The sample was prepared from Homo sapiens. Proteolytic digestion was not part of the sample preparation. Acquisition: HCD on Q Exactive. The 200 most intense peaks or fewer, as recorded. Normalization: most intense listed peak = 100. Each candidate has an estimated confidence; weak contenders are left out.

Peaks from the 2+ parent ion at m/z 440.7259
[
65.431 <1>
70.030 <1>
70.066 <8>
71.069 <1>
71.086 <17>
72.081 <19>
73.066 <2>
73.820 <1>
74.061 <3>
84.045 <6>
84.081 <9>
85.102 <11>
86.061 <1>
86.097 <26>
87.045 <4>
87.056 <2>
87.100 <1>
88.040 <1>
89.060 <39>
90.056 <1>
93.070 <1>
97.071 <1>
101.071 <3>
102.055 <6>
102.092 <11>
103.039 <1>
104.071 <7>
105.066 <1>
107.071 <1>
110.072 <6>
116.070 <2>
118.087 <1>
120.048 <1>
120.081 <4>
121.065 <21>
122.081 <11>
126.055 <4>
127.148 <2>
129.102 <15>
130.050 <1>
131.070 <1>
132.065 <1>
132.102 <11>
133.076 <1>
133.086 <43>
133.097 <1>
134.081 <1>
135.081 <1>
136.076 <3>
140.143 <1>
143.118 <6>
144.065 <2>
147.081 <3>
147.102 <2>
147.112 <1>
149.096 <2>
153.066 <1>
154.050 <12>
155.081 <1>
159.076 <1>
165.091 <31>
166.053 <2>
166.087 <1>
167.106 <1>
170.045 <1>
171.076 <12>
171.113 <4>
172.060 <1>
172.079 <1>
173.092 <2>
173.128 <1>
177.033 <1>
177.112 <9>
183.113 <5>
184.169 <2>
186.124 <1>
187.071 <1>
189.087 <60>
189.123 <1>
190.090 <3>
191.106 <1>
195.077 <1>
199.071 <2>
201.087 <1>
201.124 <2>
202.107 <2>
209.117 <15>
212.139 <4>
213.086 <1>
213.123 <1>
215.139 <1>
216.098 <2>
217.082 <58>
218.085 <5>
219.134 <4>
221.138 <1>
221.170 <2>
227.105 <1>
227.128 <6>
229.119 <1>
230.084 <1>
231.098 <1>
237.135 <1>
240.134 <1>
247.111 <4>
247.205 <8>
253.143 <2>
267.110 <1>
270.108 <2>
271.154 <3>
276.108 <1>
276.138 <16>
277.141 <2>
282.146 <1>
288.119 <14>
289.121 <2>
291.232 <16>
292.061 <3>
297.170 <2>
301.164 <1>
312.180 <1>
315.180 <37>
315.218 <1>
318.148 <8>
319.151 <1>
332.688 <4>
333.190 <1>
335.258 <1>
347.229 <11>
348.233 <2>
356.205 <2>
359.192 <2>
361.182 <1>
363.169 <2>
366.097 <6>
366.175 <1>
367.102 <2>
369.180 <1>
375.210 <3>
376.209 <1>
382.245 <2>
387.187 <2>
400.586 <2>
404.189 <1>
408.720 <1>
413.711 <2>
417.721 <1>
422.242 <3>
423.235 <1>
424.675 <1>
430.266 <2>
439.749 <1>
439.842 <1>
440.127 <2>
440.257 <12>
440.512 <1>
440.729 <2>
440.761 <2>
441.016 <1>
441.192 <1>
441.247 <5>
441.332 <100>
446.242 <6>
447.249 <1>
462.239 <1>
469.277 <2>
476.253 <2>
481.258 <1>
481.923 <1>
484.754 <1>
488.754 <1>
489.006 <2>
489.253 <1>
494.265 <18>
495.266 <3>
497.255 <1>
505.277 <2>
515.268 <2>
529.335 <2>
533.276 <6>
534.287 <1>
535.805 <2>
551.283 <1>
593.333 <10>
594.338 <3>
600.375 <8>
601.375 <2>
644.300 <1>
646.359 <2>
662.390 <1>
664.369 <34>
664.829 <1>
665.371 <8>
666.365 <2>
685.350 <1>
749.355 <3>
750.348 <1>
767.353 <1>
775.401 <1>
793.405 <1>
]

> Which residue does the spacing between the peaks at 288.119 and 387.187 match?
The gap is 99.068, which matches valine (V), residue mass 99.068.

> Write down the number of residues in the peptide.
8 residues in total.

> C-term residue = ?
Leucine or isoleucine, written L/I.

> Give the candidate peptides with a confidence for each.
* SEAVM(+15.99)KSL, very strong, 99%

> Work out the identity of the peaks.
- y1 +L, 132.102
- y2 +S, 219.134
- y3 +K, 347.229
- y4 +M(+15.99), 494.265
- y5 +V, 593.333
- y5 2+, 297.170
- y6 +A, 664.369
- y6 2+, 332.688
- y7 +E, 793.405
- b2 +SE, 217.082
- b3 +A, 288.119
- b4 +V, 387.187
- b7 +M(+15.99)KS, 749.355
- y2-H2O, 201.124
- y4-CH4SO, 430.266
- y4-H2O, 476.253
- y5-CH4SO, 529.335
- y6-CH4SO, 600.375
- y6-H2O, 646.359
- y7-H2O, 775.401
- b2-H2O, 199.071
- b3-H2O, 270.108
- b4-H2O, 369.180
- b7-CH4SO, 685.350
- b7-H2O 2+, 366.175
- a2, 189.087
- a4, 359.192
- p 2+, 440.729
- int AVM(+15.99), 318.148
- int M(+15.99)KS, 363.169
- int AVM(+15.99)K, 446.242
- int VM(+15.99)KS, 462.239
- V immonium, 72.081
- E-H2O immonium, 84.045
- K-NH3 immonium, 84.081
- L/I immonium, 86.097
- E immonium, 102.055
- L/I immonium 13C, 87.100
- a2 13C, 190.090
- b2 13C, 218.085
- b3 13C, 289.121
- int AVM(+15.99) 13C, 319.151
- y6 2+ 13C, 333.190
- y3 13C, 348.233
- int AVM(+15.99)K 13C, 447.249
- y4 13C, 495.266
- y5 13C, 594.338
- y6-CH4SO 13C, 601.375
- y6 13C, 665.371

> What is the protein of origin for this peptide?
Deoxynucleotidyltransferase terminal-interacting protein 2 (DNTTIP2, Q5QJE6), residues 356 to 363.

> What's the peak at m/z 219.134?
That's y2 at m/z 219.134, in other words the last 2 residues (SL), charge 1+.

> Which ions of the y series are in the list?
y1, y2, y3, y4, y5, y6 and y7.